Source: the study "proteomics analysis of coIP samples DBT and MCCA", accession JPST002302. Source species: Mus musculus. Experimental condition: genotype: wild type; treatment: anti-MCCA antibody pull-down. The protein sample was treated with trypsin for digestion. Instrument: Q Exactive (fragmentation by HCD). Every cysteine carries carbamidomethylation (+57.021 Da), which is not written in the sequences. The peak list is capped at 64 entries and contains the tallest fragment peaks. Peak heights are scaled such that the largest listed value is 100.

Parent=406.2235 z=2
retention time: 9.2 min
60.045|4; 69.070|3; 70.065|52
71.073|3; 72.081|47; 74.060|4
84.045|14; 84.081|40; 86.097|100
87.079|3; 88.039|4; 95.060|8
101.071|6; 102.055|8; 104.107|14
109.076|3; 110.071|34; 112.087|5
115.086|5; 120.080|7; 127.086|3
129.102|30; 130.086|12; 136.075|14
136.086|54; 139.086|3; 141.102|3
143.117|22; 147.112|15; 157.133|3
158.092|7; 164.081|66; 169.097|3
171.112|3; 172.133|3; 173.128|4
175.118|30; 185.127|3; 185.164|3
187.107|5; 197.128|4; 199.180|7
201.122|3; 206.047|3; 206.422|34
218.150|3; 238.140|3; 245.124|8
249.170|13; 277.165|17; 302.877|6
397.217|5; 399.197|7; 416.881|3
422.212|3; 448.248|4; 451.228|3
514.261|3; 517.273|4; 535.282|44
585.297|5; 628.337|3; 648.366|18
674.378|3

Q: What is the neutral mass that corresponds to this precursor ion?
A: Mass (neutral) 810.432 Da, computed as (m/z − 1.00728) × 2.

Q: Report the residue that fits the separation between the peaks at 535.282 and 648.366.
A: The step is 113.084; leucine or isoleucine (L/I) has residue mass 113.084 and matches it.

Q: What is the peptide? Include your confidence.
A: (+26)-HLSSVSR
ID confidence: fairly high, 85%
Competing matches: none of these [very low, 15%]

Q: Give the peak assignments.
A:
60.045 immonium S
72.081 immonium V
86.097 immonium L/I
110.071 immonium H
112.087 immonium R-NH3
136.086 a1+
158.092 y1-NH3+
164.081 b1+
169.097 int. SV-H2O
173.128 int. LS-CO
175.118 y1+
187.107 int. SV
201.122 int. LS
245.124 y2-NH3+
249.170 a2+
277.165 b2+
397.217 prec-H2O++
448.248 y4+
451.228 b4+
517.273 y5-H2O+
535.282 y5+
648.366 y6+

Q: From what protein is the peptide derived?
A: Cytochrome b-c1 complex subunit 1, mitochondrial (Uqcrc1, Q9CZ13), residues 249 to 255.

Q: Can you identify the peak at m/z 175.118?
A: At m/z 175.118 the ion is y1+, which denotes the last residue (R), charge 1+.

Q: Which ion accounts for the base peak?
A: m/z 86.097 corresponds to immonium L/I, i.e. the immonium ion of leucine or isoleucine.